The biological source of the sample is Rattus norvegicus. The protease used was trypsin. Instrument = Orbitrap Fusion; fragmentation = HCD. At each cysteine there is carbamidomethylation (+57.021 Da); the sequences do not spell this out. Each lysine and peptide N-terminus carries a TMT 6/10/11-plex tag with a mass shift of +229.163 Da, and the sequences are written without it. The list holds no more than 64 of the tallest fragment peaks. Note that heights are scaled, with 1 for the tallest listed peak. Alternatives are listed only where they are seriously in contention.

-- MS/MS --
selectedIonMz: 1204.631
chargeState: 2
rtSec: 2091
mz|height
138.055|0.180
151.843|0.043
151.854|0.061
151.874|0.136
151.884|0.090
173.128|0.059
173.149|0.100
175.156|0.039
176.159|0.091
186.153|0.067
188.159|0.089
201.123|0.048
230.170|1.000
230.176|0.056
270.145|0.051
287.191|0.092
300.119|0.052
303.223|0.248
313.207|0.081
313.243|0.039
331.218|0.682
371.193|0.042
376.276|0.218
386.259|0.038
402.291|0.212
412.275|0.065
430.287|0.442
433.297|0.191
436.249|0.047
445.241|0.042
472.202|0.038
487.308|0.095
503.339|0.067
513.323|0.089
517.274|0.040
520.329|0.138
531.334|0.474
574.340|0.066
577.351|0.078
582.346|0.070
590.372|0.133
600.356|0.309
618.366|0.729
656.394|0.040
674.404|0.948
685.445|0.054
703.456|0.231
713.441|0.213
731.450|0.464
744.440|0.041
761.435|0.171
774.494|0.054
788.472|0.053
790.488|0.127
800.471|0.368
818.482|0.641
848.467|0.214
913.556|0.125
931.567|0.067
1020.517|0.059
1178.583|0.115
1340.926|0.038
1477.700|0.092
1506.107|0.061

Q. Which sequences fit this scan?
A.
#1 TVTSLSLPSDGTGDSSPGSGK, probability 99%

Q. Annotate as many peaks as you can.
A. y1 (376.28), y2 (433.30), y3 (520.33), y4 (577.35), y5 (674.40), y6 (761.44), y7 (848.47), y9 (1020.52), y11 (1178.58), y14 (1477.70), b1 (331.22), b2 (430.29), b3 (531.33), b4 (618.37), b5 (731.45), b6 (818.48), b7 (931.57), y5-H2O (656.39), b2-H2O (412.28), b3-H2O (513.32), b4-H2O (600.36), b5-H2O (713.44), b6-H2O (800.47), b7-H2O (913.56), a1 (303.22), a2 (402.29), a3 (503.34), a4 (590.37), a5 (703.46), a6 (790.49), int. VT-CO (173.13), int. VT (201.12), int. PSD (300.12), cleaved tag (230.17)